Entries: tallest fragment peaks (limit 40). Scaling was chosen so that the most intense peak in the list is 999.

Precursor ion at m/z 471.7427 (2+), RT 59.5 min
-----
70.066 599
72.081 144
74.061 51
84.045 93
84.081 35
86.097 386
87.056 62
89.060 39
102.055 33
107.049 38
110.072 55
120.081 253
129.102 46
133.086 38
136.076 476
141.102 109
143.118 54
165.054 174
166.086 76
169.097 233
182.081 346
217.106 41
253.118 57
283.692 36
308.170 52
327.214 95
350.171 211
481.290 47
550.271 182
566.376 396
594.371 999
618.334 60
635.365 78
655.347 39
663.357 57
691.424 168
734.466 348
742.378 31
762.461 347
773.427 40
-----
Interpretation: AVHAGNINF
Reliability: 95%
Mods: none; Theoretical neutral mass: 941.4719 Da; Precursor mass error: -1.1 ppm; Protein match: Catenin alpha-1 (CTNNA1, P35221); Order taken from the database: A1-H3, A4-N6
Fragment assignments:
86.097: imm(L/I)
120.081: imm(F)
550.271: b(6)
72.081: imm(V)
635.365: a(7)
166.086: y(1)
87.056: imm(N)
663.357: b(7)
110.072: imm(H)
143.118: a(2)
308.170: b(3)
Apparently also in the isolation window: AVRPGLPAY (2+, m/z 472.27): y(1) 182.081, y(2) 253.118, b(3) 327.214, y(3) 350.171, b(5) 481.290, b(6) 594.371, b(7) 691.424, b(8) 762.461, y(7) 773.427

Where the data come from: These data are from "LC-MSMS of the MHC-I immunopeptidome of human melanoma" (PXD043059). In terms of species, the sample is from Homo sapiens. No protease was added before measurement. Instrument = orbitrap.